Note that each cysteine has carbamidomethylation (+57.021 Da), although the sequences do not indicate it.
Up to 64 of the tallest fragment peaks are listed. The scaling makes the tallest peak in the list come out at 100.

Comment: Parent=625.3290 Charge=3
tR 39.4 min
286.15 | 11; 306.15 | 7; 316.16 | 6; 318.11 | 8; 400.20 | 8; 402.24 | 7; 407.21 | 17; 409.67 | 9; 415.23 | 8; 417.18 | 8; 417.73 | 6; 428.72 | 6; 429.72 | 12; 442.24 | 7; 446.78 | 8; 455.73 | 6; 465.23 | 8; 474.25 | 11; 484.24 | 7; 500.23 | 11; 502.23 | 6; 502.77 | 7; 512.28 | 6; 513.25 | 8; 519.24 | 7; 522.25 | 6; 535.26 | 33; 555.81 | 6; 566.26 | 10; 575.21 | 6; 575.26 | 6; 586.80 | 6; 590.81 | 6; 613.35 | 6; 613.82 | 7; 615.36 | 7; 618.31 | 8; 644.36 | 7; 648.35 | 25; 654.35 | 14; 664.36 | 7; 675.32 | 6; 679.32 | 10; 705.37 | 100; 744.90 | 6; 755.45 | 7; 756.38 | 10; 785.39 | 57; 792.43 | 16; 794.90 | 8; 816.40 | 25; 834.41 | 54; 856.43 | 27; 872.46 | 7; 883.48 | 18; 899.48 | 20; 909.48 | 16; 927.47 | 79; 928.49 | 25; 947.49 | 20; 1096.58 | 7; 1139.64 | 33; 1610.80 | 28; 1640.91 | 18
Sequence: MSVRPVDAALEGLQTMR
Posterior probability: 99%
Alternative assignments: none close
Chemical formula: C78H136N24O25S2
Calculated mass: 1872.9550 Da
Error: +5.4 ppm
Bonds covered: 10 of 16
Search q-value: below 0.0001
Species: Caulobacter vibrioides
Observed mass: 1872.965 Da
Residues the ladder does not order: M1-R4, V6-D7, T15-R17
Peaks accounted for:
- 286.15: b5^2
- 316.16: y5-17^2
- 407.21: y3
- 428.72: b8^2
- 474.25: b4
- 535.26: y4
- 613.82: b12^2
- 648.35: y5
- 705.37: y6
- 785.39: b7
- 816.40: y7-18
- 834.41: y7
- 856.43: b8
- 927.47: b9

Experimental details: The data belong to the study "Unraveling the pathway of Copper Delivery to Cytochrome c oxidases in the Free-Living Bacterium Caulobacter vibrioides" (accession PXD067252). The sample comes from Caulobacter vibrioides NA1000. Digested with trypsin. Acquired on timsTOF Pro.